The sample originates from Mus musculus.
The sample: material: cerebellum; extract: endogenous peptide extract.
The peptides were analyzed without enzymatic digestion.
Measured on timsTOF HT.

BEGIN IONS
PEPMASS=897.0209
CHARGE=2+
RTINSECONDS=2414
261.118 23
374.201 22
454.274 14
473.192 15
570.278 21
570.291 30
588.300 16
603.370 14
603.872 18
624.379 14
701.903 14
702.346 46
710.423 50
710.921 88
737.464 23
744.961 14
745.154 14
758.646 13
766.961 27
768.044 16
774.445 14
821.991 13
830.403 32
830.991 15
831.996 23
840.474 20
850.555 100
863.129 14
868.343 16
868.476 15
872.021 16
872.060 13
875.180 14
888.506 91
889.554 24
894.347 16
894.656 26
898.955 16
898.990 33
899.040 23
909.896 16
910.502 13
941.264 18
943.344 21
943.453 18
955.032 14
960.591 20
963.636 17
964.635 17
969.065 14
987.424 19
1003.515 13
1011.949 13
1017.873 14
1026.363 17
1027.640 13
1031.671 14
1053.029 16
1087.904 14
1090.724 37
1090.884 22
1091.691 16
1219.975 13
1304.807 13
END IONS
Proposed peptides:
#1 IPSRVALILQNVDLQN (99%)
Mods: none
Elemental formula: C79H137N23O24
Intensity explained: 45%
Backbone bonds with an ion: 12 of 15
Precursor neutral mass: 1792.027 Da
Residues the ladder does not order: P2-R4, V5-A6
Peaks accounted for: b8 (850.555), p-NH3 2+ (888.506), b13 2+ (710.423), y6 (702.346), y7 (830.403), y5-H2O (570.291), b14 2+ (766.961), b7 (737.464), y2 (261.118), y3 (374.201), y15 2+ (840.474), b11 2+ 13C (603.872), b9 13C (964.635), b9 (963.636), b10 (1091.691), y5 (588.300), b15 2+ (830.991), b6 (624.379), b13-NH3 2+ (701.903), b11 2+ (603.370), b4 (454.274), b12 (1304.807), b15-H2O 2+ (821.991)